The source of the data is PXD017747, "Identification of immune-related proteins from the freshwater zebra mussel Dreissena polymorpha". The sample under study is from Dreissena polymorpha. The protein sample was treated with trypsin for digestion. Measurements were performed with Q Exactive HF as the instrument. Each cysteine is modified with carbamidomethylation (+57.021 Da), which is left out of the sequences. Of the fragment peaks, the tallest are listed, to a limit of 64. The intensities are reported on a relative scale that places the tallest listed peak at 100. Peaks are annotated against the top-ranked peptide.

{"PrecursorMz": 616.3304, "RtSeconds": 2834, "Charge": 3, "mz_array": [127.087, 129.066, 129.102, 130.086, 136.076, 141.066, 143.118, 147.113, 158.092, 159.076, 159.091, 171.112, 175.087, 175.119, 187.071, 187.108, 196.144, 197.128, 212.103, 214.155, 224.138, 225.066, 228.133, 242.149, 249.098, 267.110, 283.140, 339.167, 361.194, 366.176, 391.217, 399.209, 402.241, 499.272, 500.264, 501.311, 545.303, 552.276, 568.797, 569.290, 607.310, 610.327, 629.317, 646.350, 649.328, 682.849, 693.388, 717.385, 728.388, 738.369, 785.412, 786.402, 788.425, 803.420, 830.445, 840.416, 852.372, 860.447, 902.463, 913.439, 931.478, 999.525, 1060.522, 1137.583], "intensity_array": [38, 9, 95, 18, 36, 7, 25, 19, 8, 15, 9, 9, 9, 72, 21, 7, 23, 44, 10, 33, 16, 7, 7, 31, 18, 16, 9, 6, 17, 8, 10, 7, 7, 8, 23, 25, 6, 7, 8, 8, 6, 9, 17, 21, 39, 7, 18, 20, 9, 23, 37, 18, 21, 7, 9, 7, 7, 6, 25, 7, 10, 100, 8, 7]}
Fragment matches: y1+ at 175.119, y3+ at 402.241, y4+ at 501.311, y6+ at 717.385, y7+ at 788.425, y8+ at 902.463, y9+ at 999.525, y9++ at 500.264, y10++ at 568.797, y12++ at 682.849, y14++ at 803.420, b2+ at 242.149, y1-NH3+ at 158.092, y13-NH3++ at 738.369, b2-H2O+ at 224.138, b6-H2O+ at 693.388, b7-H2O+ at 830.445, b11-H2O++ at 607.310, a2+ at 214.155, precursor-H2O+++ at 610.327, int(PNA) at 283.140, int(VEH) at 366.176
Putative IDs:
- QLLQVEHPNATDVVQR (confidence 99%)
Mods: none
Chemical formula: C79H131N25O26
Precursor mass error: -0.2 ppm
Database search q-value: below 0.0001
Source protein: Uncharacterized protein (DPMN_099617, A0A9D4LF77)
Location: 40-55
Precursor neutral mass: 1845.969 Da